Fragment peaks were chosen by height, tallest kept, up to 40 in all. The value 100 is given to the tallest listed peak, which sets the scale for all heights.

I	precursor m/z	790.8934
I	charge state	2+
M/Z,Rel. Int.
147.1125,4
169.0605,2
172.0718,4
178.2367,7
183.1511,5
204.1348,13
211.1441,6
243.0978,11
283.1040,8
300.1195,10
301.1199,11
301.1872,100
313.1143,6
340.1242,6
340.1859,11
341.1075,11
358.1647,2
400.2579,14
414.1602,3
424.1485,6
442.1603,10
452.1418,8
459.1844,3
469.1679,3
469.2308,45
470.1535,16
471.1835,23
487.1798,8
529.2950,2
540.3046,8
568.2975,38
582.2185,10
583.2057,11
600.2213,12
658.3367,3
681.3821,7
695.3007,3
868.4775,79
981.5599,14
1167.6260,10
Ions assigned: y1 = 147.1125; int GN = 172.0718; int IP-28 = 183.1511; y2 = 204.1348; int IP = 211.1441; b2 = 243.0978; b3 = 300.1195; y3 = 301.1872; int EIP = 340.1859; y4 = 400.2579; b4 = 414.1602; int PIEE = 469.2308; b5 = 471.1835; y5 = 529.2950; int PIEEV = 568.2975; b6-18 = 582.2185; b6-17 = 583.2057; b6 = 600.2213; y6 = 658.3367; b7-18 = 695.3007; y8 = 868.4775; y9 = 981.5599; y11 = 1167.6260
First choice: (ac)-AEGNGEIPIEEVPGK
Confidence: 99%
PTMs: acetylation on the N-terminus | Formula: C68H109N17O26 | Calculated monoisotopic mass: 1579.7730 Da | Precursor mass error: -0.5 ppm | Share of listed intensity explained: 78% | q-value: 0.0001 | Residues the ladder does not order: A1-E2, P8-I9

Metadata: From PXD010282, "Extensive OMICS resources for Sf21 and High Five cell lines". The study covers Spodoptera frugiperda and Trichoplusia ni. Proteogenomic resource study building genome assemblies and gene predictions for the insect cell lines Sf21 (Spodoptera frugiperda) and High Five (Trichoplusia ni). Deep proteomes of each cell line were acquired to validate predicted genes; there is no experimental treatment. The proteins underwent trypsin digestion. Fragment m/z values are singly charged equivalents where a charge could be assigned, and as recorded otherwise.